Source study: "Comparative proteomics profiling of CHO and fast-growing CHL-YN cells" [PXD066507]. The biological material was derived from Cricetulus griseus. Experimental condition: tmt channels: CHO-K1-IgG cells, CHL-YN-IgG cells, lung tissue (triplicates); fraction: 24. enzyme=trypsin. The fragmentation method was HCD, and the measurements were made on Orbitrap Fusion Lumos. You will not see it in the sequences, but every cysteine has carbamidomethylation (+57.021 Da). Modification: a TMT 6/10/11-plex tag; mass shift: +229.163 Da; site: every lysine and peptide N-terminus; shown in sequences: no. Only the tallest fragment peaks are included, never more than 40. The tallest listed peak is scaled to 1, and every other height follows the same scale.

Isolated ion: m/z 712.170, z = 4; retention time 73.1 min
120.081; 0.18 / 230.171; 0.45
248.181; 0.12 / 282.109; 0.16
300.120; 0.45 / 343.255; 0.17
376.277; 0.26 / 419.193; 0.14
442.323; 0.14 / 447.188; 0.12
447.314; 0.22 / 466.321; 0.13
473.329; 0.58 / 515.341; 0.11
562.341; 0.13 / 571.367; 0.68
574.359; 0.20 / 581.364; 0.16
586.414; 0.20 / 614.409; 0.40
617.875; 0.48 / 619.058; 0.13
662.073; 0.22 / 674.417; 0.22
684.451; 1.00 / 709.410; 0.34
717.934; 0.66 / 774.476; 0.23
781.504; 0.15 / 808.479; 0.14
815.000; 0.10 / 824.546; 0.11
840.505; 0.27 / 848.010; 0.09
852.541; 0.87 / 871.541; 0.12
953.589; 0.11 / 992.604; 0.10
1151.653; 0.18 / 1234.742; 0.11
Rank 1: IVELPAPSDFLSLSSETKPK
P(correct): 0.99
Also possible: -
PTMs: only the fixed ones
Monoisotopic mass: 2844.6457 Da
Backbone bonds with an ion: 15 of 19
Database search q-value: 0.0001
Labelled peaks:
120.081; 0.18 imm(F) / 230.171; 0.45 tag ion
248.181; 0.12 n/a / 282.109; 0.16 int(PSD-H2O)
300.120; 0.45 int(PSD) / 343.255; 0.17 b1
376.277; 0.26 y1 / 419.193; 0.14 n/a
442.323; 0.14 b2 / 447.188; 0.12 int(PSDF)
447.314; 0.22 n/a / 466.321; 0.13 y4^2
473.329; 0.58 y2 / 515.341; 0.11 n/a
562.341; 0.13 n/a / 571.367; 0.68 b3
574.359; 0.20 y6^2 / 581.364; 0.16 n/a
586.414; 0.20 n/a / 614.409; 0.40 n/a
617.875; 0.48 y7^2 / 619.058; 0.13 n/a
662.073; 0.22 n/a / 674.417; 0.22 y8^2
684.451; 1.00 b4 / 709.410; 0.34 n/a
717.934; 0.66 y9^2 / 774.476; 0.23 y10^2
781.504; 0.15 b5 / 808.479; 0.14 n/a
815.000; 0.10 n/a / 824.546; 0.11 a6
840.505; 0.27 n/a / 848.010; 0.09 y11^2
852.541; 0.87 b6 / 871.541; 0.12 n/a
953.589; 0.11 n/a / 992.604; 0.10 n/a
1151.653; 0.18 b9 / 1234.742; 0.11 y7